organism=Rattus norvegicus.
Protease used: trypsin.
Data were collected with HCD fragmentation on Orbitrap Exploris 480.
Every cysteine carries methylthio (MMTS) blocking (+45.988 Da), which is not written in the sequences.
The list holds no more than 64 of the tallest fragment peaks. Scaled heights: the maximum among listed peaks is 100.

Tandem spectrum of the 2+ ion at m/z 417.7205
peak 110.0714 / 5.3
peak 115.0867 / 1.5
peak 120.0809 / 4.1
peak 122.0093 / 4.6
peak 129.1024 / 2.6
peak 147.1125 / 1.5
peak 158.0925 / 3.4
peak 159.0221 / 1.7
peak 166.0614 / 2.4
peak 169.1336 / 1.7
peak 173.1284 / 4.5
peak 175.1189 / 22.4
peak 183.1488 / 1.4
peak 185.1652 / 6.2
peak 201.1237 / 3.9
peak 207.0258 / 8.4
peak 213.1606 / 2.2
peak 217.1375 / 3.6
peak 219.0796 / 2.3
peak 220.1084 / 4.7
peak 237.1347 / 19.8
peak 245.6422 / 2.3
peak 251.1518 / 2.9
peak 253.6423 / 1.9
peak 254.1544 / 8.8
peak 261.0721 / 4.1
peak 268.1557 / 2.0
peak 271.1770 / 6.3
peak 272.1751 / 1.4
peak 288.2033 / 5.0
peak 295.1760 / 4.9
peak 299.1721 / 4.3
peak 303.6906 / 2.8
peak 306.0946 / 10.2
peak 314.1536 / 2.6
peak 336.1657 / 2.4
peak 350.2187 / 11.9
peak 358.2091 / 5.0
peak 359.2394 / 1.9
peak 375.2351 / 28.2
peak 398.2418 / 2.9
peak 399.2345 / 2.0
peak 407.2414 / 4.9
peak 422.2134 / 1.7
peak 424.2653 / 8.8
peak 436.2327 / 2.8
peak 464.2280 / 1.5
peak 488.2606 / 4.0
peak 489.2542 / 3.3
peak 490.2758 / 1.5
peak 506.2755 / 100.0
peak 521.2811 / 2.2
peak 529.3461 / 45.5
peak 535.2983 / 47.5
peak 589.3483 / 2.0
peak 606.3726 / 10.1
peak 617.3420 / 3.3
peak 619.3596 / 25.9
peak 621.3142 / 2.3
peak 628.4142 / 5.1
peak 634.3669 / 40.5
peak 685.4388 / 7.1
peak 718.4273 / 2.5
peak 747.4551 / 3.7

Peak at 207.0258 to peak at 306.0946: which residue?
The peaks are 99.0688 apart, matching valine (V) with residue mass 99.0684.

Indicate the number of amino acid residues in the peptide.
The peptide has 8 residues.

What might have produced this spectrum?
1) CGVLGALR [0.99]

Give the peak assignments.
y1 175.1189 | y2 288.2033 | y3 359.2394 | y5 529.3461 | y6 628.4142 | y7 685.4388 | b2 207.0258 | b3 306.0946 | y1-NH3 158.0925 | y2-NH3 271.1770 | y4-NH3 399.2345 | a1 122.0093
Likely also present: VHIGQVIMSIR [z=3] - b2 237.1347 | b3 350.2187 | y3 375.2351 | b4 407.2414 | y4 506.2755 | b5 535.2983 | y5 619.3596 | b6 634.3669 | y6 718.4273 | b7 747.4551